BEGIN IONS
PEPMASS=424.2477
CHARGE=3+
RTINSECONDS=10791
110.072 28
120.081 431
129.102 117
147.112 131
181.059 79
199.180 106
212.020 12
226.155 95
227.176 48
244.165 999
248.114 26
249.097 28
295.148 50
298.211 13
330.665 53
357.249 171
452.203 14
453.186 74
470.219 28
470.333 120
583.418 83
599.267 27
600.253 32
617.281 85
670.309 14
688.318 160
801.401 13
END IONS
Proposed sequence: QHGFFALIIPK
P(correct): 0.99
Chemical formula: C63H95N15O13
Theoretical neutral mass: 1269.7234 Da
Bond coverage: 6 of 10
Protein: Acyl-coenzyme A dehydrogenase (fadE, Q88LN6)
Species: Pseudomonas putida
Neutral mass: 1269.721 Da
Identified fragments: y1 +K (147.112) | y2 +P (244.165) | y3 +I (357.249) | y4 +I (470.333) | y5 +L (583.418) | b5 (617.281) | b6 +A (688.318) | b7 +L (801.401) | y1-18 (129.102) | y2-18 (226.155) | b2-18 (248.114) | b2-17 (249.097) | b4-18 (452.203) | b4-17 (453.186) | b5-18 (599.267) | b5-17 (600.253) | b6-18 (670.309) | a3 (295.148) | int(LI-28) (199.180) | int(LI) (227.176) | int(ALI) (298.211) | H immonium (110.072) | F immonium (120.081)

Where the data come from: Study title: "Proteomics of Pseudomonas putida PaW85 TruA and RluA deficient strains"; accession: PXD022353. Species sampled: Pseudomonas putida KT2440. Recorded for this sample: strain: PaW85 (KT2440 isogenic); material: whole cells; genotype: wild type; medium: M9 glucose + casamino acids; time: mid-log phase. Proteins were proteolysed with trypsin. Acquisition was done on LTQ Orbitrap XL.